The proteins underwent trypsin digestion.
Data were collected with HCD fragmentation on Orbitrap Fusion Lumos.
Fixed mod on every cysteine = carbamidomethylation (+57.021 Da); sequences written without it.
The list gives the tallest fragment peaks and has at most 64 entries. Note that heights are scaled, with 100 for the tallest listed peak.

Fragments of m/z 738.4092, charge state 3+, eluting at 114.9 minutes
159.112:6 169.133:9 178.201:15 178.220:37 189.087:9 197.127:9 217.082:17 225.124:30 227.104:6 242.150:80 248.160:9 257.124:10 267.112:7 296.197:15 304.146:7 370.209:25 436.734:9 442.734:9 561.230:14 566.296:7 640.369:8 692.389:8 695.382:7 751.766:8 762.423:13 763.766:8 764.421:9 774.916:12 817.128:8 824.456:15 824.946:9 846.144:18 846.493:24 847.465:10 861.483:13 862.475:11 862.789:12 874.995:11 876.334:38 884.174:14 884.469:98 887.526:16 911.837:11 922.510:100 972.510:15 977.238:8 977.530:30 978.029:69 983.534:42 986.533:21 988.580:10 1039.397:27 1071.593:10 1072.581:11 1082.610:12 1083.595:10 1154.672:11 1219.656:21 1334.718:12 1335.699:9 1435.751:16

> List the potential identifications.
1. LQQPVVLTDHVVPLCLPER - 99%

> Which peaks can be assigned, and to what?
169.13 internal-PV-CO | 189.09 internal-TD-CO | 197.13 internal-PV | 217.08 internal-TD | 225.12 b2-NH3 | 227.10 internal-PE | 242.15 b2 | 257.12 internal-QQ | 296.20 internal-PVV | 370.21 b3 | 442.73 y7++ | 774.92 y13++ | 824.46 y14++ | 884.47 y7 | 922.51 y16++ | 977.53 b9-NH3 | 978.03 y17-NH3++ | 983.53 y8 | 986.53 y17++ | 1082.61 y9 | 1219.66 y10 | 1435.75 y12

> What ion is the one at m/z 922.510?
The ion observed at m/z 922.510 is y16++. It represents the last 16 residues (PVVLTDHVVPLCLPER), charge 2+.

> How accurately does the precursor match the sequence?
Theoretical m/z = 738.4085, thus error = +0.9 ppm.